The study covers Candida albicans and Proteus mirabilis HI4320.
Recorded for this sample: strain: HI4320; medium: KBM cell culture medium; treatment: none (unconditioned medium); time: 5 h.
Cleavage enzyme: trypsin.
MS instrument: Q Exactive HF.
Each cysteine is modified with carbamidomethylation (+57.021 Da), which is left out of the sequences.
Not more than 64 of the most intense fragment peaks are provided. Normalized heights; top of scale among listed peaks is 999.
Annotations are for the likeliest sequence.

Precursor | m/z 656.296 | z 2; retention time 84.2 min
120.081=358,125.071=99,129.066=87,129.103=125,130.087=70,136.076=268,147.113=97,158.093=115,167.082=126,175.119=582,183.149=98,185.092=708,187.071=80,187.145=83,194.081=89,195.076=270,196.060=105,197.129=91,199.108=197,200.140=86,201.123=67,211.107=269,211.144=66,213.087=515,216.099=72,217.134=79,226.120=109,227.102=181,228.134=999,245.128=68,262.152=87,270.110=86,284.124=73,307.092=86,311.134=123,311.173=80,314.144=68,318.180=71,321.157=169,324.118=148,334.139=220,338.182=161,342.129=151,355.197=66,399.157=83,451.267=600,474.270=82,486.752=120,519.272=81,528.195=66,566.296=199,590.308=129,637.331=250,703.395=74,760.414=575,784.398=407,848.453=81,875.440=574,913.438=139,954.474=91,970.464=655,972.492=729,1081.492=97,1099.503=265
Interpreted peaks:
mz,ion
175.119,y1
338.182,y2
451.267,y3
566.296,y4
637.331,y5
784.398,y6
913.438,y7
970.464,y8
1099.503,y9
213.087,b2
342.129,b3
399.157,b4
528.195,b5
158.093,y1-NH3
321.157,y2-NH3
1081.492,y9-H2O
195.076,b2-H2O
324.118,b3-H2O
185.092,a2
187.071,internal-EG
199.108,internal-PE-CO
227.102,internal-PE
284.124,internal-PEG
334.139,internal-GEF
120.081,F immonium
136.076,Y immonium
Candidate: DPEGEFADIYR
Probability correct: 0.99
Modified residues: none | Theoretical neutral mass: 1310.5779 Da | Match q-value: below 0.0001 | Source protein: Iron-sulfur cluster carrier protein (PMI0648, B4ESY7)